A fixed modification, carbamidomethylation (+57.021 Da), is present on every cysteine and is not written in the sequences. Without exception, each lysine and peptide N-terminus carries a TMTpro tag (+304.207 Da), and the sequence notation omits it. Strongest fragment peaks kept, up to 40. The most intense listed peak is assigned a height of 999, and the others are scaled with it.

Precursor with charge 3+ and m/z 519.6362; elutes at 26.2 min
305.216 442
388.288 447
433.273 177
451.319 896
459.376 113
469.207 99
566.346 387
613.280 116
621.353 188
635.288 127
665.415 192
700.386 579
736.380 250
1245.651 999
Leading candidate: QTSDRVDK
Estimated confidence: confident
Could also be: nothing close
Modified residues: only the fixed ones
Elemental formula: C53[13C]14H115N15[15N]4O22
Monoisotopic mass: 1555.8815 Da
Backbone bonds with an ion: 6 of 7
Source protein: Dedicator of cytokinesis protein 6 (DOCK6, Q96HP0)
Protein's organism: Homo sapiens
Observed mass: 1555.887 Da
Order not shown by the fragments: T2-S3
Assignments: 451.319 [y_1], 305.216 [cleaved tag], 566.346 [y_2], 736.380 [b_4], 665.415 [y_3], 621.353 [b_3], 433.273 [b_1]

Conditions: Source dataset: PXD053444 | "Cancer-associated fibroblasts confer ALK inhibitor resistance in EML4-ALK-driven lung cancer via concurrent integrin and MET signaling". The origin of the sample is Homo sapiens. Conditions of this sample: run type: fraction series; extract: whole proteome (no phospho-enrichment); tmt channels: vehicle (DMSO) or ALK inhibitor (AL1), monoculture or coculture with fibroblasts, 4 replicates each; fraction: 11. Digestion protease: trypsin. The instrument in this experiment was Q Exactive.